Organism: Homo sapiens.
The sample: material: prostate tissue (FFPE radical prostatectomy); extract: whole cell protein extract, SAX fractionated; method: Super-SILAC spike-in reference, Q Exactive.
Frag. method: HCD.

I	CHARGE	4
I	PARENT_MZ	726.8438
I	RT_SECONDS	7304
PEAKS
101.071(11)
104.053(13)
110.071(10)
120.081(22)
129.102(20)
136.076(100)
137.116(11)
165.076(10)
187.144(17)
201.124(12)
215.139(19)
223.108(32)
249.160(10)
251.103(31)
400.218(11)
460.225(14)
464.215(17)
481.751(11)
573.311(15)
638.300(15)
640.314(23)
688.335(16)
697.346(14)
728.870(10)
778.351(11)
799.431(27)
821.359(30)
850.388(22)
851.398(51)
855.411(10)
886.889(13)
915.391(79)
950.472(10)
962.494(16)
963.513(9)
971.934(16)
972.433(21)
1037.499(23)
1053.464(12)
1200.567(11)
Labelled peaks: y4 = 638.300, y6 = 850.388, y10 2+ = 640.314, y13 2+ = 821.359, y15 2+ = 915.391, y16 2+ = 971.934, y17 2+ = 1053.464, b2 = 215.139, b7 = 799.431, b7 2+ = 400.218, b8 = 962.494, b8 2+ = 481.751, a2 = 187.144, immonium Q = 101.071, immonium M = 104.053, immonium H = 110.071, immonium F = 120.081, immonium Y = 136.076, y16 2+ M+1 = 972.433
Assignment: LTEKQAQYLGMSC[Carbamidomethyl]DGPFKPDHYRY
Est. probability: 90%
Modified residues: carbamidomethylation on C13
Theoretical neutral mass: 2903.3371 Da
Matched intensity: 57%
Bond coverage: 8 of 23
Taxon: Homo sapiens